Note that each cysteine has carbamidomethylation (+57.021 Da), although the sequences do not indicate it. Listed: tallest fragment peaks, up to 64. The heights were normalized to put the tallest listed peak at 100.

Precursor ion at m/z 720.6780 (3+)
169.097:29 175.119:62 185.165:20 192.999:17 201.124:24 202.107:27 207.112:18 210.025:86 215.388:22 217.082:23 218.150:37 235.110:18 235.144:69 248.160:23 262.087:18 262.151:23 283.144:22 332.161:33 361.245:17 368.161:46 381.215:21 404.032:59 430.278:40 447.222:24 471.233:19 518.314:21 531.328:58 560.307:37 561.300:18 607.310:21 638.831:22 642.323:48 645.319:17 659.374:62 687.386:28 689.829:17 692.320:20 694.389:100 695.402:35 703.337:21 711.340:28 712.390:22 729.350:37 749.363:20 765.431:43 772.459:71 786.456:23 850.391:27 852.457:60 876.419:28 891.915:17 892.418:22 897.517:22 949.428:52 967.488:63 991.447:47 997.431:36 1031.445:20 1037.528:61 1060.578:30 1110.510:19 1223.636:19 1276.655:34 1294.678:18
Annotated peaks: 175.12 = y1; 430.28 = y4; 531.33 = y5; 694.39 = y6; 765.43 = y7; 852.46 = y8; 967.49 = y9; 642.32 = b7; 729.35 = b8; 876.42 = b9; 991.45 = b10; 169.10 = b2-NH3; 283.14 = b3-H2O; 235.11 = b5-NH3^2; 711.34 = b8-H2O
Best hit: KGDQGGVSFDTTDSAYTGVVR
Est. probability: 99%
Runners-up: none close
PTMs: none
Theoretical neutral mass: 2159.0131 Da
Error: -0.4 ppm
Backbone bonds with an ion: 11 of 20
Taxon: Ectocarpus siliculosus
Order taken from the database: K1-V7, G18-V20
Further peaks fit a co-eluting peptide: RAGADVILTYYAK [z=2] - 218.15 = y2; 381.22 = y3; 471.23 = b5; 897.52 = b9; 1060.58 = b10; 1223.64 = b11; 1294.68 = b12

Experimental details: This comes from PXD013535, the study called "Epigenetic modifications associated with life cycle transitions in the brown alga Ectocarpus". Source species: Ectocarpus siliculosus. Conditions of this sample: strain: Ec32; material: histones from isolated nuclei; extract: acid-extracted histones, SDS-PAGE gel band, protease digest. Enzyme: trypsin. Acquisition: HCD on Q Exactive HF-X.